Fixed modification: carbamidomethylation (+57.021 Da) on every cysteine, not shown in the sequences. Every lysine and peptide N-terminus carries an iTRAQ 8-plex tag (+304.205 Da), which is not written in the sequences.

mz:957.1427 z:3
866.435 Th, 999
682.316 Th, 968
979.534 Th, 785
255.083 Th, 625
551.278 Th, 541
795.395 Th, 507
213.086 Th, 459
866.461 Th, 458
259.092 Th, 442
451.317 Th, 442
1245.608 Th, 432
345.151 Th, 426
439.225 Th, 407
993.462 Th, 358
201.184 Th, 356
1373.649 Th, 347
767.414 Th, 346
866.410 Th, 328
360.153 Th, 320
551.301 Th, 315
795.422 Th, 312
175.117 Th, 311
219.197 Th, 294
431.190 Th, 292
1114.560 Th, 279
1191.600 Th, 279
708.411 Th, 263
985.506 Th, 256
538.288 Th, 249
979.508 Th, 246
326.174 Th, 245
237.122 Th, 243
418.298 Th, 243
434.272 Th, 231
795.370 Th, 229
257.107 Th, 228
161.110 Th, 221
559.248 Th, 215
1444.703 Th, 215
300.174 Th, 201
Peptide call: MDMIAIPDFAAGAM[Oxidation]ENYGLVTYR [90%]
Modifications: oxidation on M14
Calculated monoisotopic mass: 2868.3803 Da
Precursor mass error: +9.0 ppm
Observed mass: 2868.406 Da
Peak identities:
* 175.117 = y(1)
* 213.086 = internal-PD
* 360.153 = internal-PDF
* 431.190 = internal-DMIA
* 439.225 = y(3)
* 538.288 = y(4)
* 551.278 = b(2)
* 559.248 = internal-PDFAAG
* 682.316 = b(3)
* 708.411 = y(6)
* 795.395 = b(4)
* 866.435 = b(5)
* 979.534 = b(6)
* 985.506 = y(8)
* 993.462 = y(18)-H2O++
* 1114.560 = y(9)
* 1191.600 = b(8)

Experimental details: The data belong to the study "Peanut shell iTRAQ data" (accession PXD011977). The sample under study is from Arachis hypogaea. Sample details: run type: fraction series; material: shell; extract: high-pH reversed-phase peptide fraction; itraq channels: mixed treatment conditions. Peptides were produced with trypsin as the protease. Mass spectrometer used: TripleTOF 5600.